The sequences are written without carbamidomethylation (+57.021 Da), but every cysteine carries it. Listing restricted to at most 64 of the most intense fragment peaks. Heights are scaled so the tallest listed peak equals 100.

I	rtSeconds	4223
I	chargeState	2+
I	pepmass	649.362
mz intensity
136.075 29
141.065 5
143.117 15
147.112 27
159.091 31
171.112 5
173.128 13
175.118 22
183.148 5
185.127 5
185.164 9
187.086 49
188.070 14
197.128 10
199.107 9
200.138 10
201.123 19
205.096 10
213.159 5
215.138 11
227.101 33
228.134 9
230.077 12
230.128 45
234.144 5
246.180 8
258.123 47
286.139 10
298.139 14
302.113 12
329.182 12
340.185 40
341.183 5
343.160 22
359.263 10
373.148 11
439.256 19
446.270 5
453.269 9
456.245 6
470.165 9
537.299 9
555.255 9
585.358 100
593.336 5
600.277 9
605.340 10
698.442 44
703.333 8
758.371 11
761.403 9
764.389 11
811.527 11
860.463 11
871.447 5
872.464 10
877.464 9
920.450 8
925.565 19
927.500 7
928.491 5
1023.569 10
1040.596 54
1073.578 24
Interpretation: AWDNLLPELVK
Match confidence: confident, 99%
Runners-up: n/a
Modifications: none
Molecular formula: C61H96N14O17
Matched intensity: 60%
Backbone bonds with an ion: 8 of 10
Taxon: Phaeodactylum tricornutum
Neutral mass: 1296.709 Da
Fragment ions: y1 (147.112), y2 (246.180), y3 (359.263), y5 (585.358), y6 (698.442), y7 (811.527), y8 (925.565), y9 (1040.596), b2 (258.123), b3 (373.148), b5 (600.277), y9-17 (1023.569), b4-17 (470.165), a2 (230.128), int. LV-28 (185.164), int. PE-28 (199.107), int. NL-28 (200.138), int. LV (213.159), int. PE (227.101), int. NL (228.134), int. DN (230.077), int. WD (302.113), int. LPE (340.185), int. DNL (343.160), int. PELV (439.256), int. LLPE (453.269), int. DNLL (456.245), imm(W) (159.091)

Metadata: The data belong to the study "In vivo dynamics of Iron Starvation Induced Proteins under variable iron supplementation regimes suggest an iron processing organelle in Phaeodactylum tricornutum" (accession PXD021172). The sample material stems from Phaeodactylum tricornutum. Recorded for this sample: material: cells. Cleavage enzyme: trypsin. Instrument used: Q Exactive Plus.